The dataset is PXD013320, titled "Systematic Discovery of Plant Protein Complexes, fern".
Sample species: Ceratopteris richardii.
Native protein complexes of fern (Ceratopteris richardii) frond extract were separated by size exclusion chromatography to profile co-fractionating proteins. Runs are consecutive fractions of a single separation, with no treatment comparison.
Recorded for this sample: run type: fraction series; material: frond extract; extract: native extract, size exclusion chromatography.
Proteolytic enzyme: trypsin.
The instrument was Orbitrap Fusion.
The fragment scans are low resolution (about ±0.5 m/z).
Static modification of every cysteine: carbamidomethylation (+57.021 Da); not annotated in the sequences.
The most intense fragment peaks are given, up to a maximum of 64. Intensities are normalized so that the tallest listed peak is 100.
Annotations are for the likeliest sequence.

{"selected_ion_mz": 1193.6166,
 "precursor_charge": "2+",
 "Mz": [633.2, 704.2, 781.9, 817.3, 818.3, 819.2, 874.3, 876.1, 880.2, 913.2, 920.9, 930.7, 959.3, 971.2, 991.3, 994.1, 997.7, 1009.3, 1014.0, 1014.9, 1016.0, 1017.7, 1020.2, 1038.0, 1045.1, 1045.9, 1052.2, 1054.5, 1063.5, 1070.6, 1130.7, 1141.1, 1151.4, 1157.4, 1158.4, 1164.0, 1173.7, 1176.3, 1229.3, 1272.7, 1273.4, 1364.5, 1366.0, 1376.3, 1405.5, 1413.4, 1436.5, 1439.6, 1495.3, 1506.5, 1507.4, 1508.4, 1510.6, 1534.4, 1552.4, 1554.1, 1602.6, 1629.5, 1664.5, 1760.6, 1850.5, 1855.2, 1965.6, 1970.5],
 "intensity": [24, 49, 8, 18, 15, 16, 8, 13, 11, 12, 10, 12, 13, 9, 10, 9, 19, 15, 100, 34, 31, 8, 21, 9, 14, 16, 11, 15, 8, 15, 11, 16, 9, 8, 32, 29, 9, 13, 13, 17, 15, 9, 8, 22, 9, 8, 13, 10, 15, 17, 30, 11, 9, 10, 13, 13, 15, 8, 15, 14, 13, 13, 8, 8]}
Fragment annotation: y7 = 633.2; y8 = 704.2; y9 = 817.3; b9 = 880.2; y22 2+ = 1063.5; y12 = 1157.4; b12 = 1229.3; y13 = 1272.7; b14-NH3 = 1439.6; y15 = 1506.5
Proposed peptide: LFTSSGSSIAYDNLIIATGASAAR (prob. 0.90)
Mods: none
Formula: C104H168N28O36
Mass error: +0.4 ppm
Backbone bonds with an ion: 7 of 23
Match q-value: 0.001
Source protein: monodehydroascorbate reductase (NADH) (KP509_35G042000, A0A8T2QGE2)
Residues: 163-186
Taxon: Ceratopteris richardii
Order not shown by the fragments: L1-F2, T3-I9, A10-Y11, N13-I15, T18-R24